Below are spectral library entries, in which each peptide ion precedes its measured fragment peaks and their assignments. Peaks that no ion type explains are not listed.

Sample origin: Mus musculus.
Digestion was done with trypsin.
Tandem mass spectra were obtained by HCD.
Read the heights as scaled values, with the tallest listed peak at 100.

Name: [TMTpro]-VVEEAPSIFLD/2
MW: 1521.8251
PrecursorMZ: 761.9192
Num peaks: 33
120.081 29 F immonium
157.097 5 int. PS-CO
167.081 24 int. PS-H2O
185.092 11 int. PS
233.165 23 int. IF-CO
238.119 6 int. APS-H2O
247.129 9 y2+
256.129 1 int. APS
259.092 2 int. EE
261.160 14 int. IF
280.166 11 int. PSI-H2O
298.176 7 int. PSI
305.214 1 intact tag
358.161 1 int. VEE
376.288 3 a1+
394.197 2 y3+
404.283 14 b1+
445.244 3 int. PSIF
503.352 13 b2+
604.400 1 a3+
632.395 19 b3+
691.367 2 y6+
804.480 5 a5+
814.464 6 b5-H2O+
832.474 100 b5+
929.527 2 b6+
988.565 2 a7+
998.549 37 b7-H2O+
1016.559 23 b7+
1101.648 3 a8+
1111.633 7 b8-H2O+
1129.644 7 b8+
1276.713 2 b9+
Reliability: 0.99

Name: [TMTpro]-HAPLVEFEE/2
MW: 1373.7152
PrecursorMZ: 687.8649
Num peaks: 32
110.071 22 H immonium
120.081 29 F immonium
148.060 7 y1+
183.149 12 int. PL-CO
201.124 3 int. VE-CO
211.144 15 int. PL
229.118 8 int. VE
249.123 22 int. EF-CO
259.093 22 y2-H2O+
259.108 5 int. EF-H2O
277.103 4 y2+
277.119 21 int. EF
282.181 3 int. APL
305.214 8 intact tag
310.213 6 int. PLV
362.228 100 b4++
406.162 3 y3-H2O+
411.762 38 b5++
414.279 7 a1+
424.172 3 y3+
439.254 13 int. PLVE
442.274 36 b1+
476.284 62 b6++
485.316 6 a2+
513.312 82 b2+
549.820 5 b7++
610.366 4 b3+
695.455 8 a4+
723.448 25 b4+
794.524 6 a5+
822.518 14 b5+
951.559 19 b6+
Reliability: 0.99

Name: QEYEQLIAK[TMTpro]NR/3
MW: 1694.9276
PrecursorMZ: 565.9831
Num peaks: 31
136.076 100 Y immonium
175.119 12 y1+
230.114 13 a2+
240.098 30 b2-H2O+
241.082 9 b2-NH3+
258.108 13 b2+
265.118 8 int. EY-CO
289.162 6 y2+
293.113 15 int. EY
396.754 33 y4++
403.161 8 b3-H2O+
404.145 8 b3-NH3+
421.171 8 b3+
453.296 23 y5++
509.838 28 y6++
532.204 7 b4-H2O+
533.184 4 b4-NH3+
559.980 19 parent-H2O+++
560.314 34 parent-H2O+++ isotope
573.868 28 y7++
629.384 9 y8-H2O++
638.389 21 y8++
660.261 6 b5-H2O+
719.920 25 y9++
720.422 29 y9++ isotope
773.347 4 b6-H2O+
775.476 5 y4-NH3+
784.441 5 y10++
784.945 6 y10++ isotope
792.501 5 y4+
905.583 4 y5+
Reliability: 0.99

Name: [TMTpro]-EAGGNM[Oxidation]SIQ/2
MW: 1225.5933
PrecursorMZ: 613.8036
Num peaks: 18
147.076 83 y1+
172.072 5 int. GN
260.160 16 y2+
305.215 5 intact tag
434.258 24 b1+
505.296 26 b2+
544.307 5 b3-H2O+
562.318 28 b3+
601.329 5 b4-H2O+
619.339 40 b4+
705.387 8 a5+
733.382 100 b5+
816.420 9 b6-CH4SO+
880.418 15 b6+
903.450 18 b7-CH4SO+
939.455 9 a7+
949.438 27 b7-H2O+
967.449 24 b7+
Reliability: 0.99

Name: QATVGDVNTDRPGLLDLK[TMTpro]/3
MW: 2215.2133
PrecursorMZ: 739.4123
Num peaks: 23
172.108 34 a2+
182.092 31 b2-H2O+
183.077 12 b2-NH3+
200.103 37 b2+
283.140 40 b3-H2O+
284.124 14 b3-NH3+
301.151 19 b3+
305.215 16 intact tag
383.192 11 b4-NH3+
451.321 59 y1+
564.405 41 y2+
608.391 25 y8++
679.434 18 y3+
733.410 17 parent-H2O+++
773.451 35 y11++
822.984 44 y12++
880.502 20 y13++
909.009 71 y14++
909.510 100 y14++ isotope
958.545 17 y15++
1009.067 27 y16++
1009.572 37 y16++ isotope
1059.672 21 y7+
Reliability: 0.99

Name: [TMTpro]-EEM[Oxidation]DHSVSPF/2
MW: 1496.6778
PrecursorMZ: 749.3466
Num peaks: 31
110.071 59 H immonium
157.097 13 int. SP-CO
166.086 6 y1+
185.092 20 int. SP
207.087 5 int. HS-H2O
225.098 11 int. HS
263.139 98 y2+
350.171 26 y3+
434.259 8 b1+
472.710 6 b5-H2O++
481.715 64 b5++
516.226 88 b6-H2O++
525.231 100 b6++
535.306 4 a2+
563.304 13 b2+
565.760 27 b7-H2O++
574.765 12 b7++
609.276 40 b8-H2O++
618.282 24 b8++
646.341 6 b3-CH4SO+
710.339 8 b3+
761.366 50 b4-CH4SO+
825.364 41 b4+
898.425 14 b5-CH4SO+
962.422 10 b5+
985.459 13 b6-CH4SO+
1031.443 5 b6-H2O+
1049.456 9 b6+
1084.526 6 b7-CH4SO+
1171.559 9 b8-CH4SO+
1217.544 4 b8-H2O+
Reliability: 0.99